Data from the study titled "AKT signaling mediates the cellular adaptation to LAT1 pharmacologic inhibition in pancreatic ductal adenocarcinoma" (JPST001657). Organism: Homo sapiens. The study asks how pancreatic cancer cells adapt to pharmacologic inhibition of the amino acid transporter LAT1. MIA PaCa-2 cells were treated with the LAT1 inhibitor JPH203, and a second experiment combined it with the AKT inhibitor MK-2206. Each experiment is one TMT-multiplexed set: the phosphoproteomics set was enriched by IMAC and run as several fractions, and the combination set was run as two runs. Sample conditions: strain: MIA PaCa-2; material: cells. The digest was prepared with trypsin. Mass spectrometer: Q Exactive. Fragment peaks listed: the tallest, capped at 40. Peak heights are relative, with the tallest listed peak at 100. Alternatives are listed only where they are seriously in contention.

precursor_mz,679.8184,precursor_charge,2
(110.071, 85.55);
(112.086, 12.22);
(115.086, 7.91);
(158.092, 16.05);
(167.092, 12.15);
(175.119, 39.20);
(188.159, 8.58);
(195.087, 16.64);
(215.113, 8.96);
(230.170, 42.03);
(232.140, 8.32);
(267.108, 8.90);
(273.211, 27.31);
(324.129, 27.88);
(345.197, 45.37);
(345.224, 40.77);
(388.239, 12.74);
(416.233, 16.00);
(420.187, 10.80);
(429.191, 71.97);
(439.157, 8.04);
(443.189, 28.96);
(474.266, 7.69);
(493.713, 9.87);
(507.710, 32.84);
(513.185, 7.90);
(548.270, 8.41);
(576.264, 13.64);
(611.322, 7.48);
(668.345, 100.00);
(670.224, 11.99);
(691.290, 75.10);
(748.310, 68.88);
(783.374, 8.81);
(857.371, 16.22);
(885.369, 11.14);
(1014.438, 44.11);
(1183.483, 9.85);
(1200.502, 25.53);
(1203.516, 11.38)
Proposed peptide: [TMT6plex]-DAC[Carbamidomethyl]DGHEIGR
Posterior probability: 0.99
Elemental formula: C51[13C]4H88N17[15N]O20S
Mass error: -1.8 ppm
Protein: Nuclear pore complex protein Nup205 (NUP205, Q92621)
Location: 1484-1493
Protein's organism: Homo sapiens
Neutral mass: 1357.622 Da
Order not shown by the fragments: none
Fragment matches: y1 = 175.119, y2 = 232.140, y3 = 345.224, y4 = 474.266, y5 = 611.322, y6 = 668.345, y7 = 783.374, y9 = 1014.438, b1 = 345.197, b2 = 416.233, b3 = 576.264, b4 = 691.290, b5 = 748.310, b6 = 885.369, b6(2+) = 443.189, b7(2+) = 507.710, y1-NH3 = 158.092, y2-NH3 = 215.113, a2 = 388.239, a3 = 548.270, a6 = 857.371, int GH-CO = 167.092, int GH = 195.087, int HE = 267.108, int GHE = 324.129, int DGHE = 439.157, immonium H = 110.071, immonium R-NH3 = 112.086, intact tag = 230.170